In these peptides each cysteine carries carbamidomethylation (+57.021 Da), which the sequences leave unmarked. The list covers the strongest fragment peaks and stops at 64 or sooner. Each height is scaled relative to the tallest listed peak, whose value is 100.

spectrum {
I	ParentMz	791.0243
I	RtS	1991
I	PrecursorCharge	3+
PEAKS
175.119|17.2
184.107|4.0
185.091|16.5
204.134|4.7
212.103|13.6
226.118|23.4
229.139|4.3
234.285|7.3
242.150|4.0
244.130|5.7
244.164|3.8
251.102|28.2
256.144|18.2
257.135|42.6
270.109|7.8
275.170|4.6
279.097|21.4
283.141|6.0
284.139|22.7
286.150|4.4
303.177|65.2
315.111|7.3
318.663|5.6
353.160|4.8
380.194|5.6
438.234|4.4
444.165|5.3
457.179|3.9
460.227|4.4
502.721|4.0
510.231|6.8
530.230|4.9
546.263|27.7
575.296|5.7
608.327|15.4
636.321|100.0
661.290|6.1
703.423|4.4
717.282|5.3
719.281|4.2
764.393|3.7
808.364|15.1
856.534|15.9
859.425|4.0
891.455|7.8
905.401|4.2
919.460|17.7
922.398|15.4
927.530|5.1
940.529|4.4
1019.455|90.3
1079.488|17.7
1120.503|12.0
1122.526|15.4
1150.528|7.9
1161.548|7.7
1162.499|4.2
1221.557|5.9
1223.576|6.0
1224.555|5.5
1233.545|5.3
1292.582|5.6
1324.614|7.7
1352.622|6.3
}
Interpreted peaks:
y_1: 175.119
internal-PN-CO: 184.107
internal-PN: 212.103
internal-PQ: 226.118
a_2: 229.139
internal-PW-CO: 256.144
b_2: 257.135
internal-GPQ: 283.141
internal-PW: 284.139
y_2-NH3: 286.150
y_2: 303.177
b_6^2: 318.663
internal-PGPQ: 380.194
b_8^2: 460.227
y_8^2: 510.231
y_4: 546.263
a_6: 608.327
b_6: 636.321
y_5: 661.290
internal-PNFDQD: 717.282
y_6: 808.364
a_8: 891.455
b_8: 919.460
y_7: 922.398
y_8: 1019.455
b_9: 1079.488
y_9: 1120.503
a_10: 1122.526
b_10: 1150.528
y_10: 1221.557
b_11-H2O: 1233.545
y_11: 1292.582
a_12: 1324.614
b_12: 1352.622
First choice: (carb)-GRPGPQPWCATTPNFDQDQR
Confidence in the match: 0.99
Mods: carbamylation on the N-terminus
Formula: C100H147N33O33S
Intensity explained: 75%
Cleavages seen: 13 of 19
Protein match: Coagulation factor XII (F12, P00748)
Residues: 65-84
Organism: Homo sapiens
Measured neutral mass: 2370.051 Da
Residues the ladder does not order: G1-R2, P3-Q6, P7-W8, Q17-D18

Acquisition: Sample source (organism): Homo sapiens. Digestion of the proteins employed trypsin. Dissociation method: HCD.